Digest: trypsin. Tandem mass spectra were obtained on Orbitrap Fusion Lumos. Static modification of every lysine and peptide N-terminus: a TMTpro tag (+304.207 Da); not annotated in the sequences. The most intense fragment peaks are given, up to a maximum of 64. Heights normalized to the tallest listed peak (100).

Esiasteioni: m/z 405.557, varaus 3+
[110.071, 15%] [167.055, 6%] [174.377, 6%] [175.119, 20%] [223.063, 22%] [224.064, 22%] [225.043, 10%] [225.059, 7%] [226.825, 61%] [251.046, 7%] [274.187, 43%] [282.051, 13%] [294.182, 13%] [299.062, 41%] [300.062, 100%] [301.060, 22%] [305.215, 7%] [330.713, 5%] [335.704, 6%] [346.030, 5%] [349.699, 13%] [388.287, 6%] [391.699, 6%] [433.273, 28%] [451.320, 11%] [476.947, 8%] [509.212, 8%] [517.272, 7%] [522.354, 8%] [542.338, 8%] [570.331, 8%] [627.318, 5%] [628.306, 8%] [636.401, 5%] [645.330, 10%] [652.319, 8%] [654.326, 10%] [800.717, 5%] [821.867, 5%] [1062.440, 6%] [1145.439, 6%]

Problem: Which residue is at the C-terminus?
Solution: That is arginine (R).

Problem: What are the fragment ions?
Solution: {"y1 +R": 175.119, "y2 +V": 274.187, "y4 +QD": 517.272, "y5 +Q": 645.330, "y6^2 +H": 391.699, "b1 +Q": 433.273, "b2 +H": 570.331, "b3^2 +Q": 349.699, "y5-18": 627.318, "y5-17": 628.306, "a2": 542.338, "int HQQD": 509.212, "imm H": 110.071, "tag ion": 305.215}

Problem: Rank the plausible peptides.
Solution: QHQQDVR (confidence 0.99)

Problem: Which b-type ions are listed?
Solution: b1, b2 and b3.

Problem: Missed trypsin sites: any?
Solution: No.

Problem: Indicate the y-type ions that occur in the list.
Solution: y1, y2, y4, y5 and y6.